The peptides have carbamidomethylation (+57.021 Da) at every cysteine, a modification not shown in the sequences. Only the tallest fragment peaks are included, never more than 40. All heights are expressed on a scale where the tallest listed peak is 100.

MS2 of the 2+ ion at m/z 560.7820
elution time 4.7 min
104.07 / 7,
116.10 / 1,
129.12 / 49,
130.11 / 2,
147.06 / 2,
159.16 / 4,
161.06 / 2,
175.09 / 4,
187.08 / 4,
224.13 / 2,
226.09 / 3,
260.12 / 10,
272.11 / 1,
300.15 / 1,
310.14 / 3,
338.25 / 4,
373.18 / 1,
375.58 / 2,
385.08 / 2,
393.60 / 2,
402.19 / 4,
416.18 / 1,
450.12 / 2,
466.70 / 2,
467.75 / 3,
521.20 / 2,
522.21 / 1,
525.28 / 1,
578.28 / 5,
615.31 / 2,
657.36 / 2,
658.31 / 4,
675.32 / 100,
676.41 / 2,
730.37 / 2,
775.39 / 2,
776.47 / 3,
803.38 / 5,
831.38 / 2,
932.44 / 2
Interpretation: ADMKPGAFQR (99%)
Precursor mass error: -0.1 ppm | Backbone bonds with an ion: 5 of 9
Peaks accounted for:
104.07 → immonium M
159.16 → a2
175.09 → y1
187.08 → b2
338.25 → y6++
402.19 → y7++
467.75 → y8++
578.28 → y5
658.31 → y6-NH3
675.32 → y6
676.41 → y6 M+1
803.38 → y7

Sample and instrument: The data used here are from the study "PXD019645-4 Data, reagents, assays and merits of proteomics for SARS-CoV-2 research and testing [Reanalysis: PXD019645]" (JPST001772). Enzymatic digestion was performed using trypsin. Source instrument: Orbitrap Fusion Lumos. MS2 resolution: low (0.5 m/z tolerance).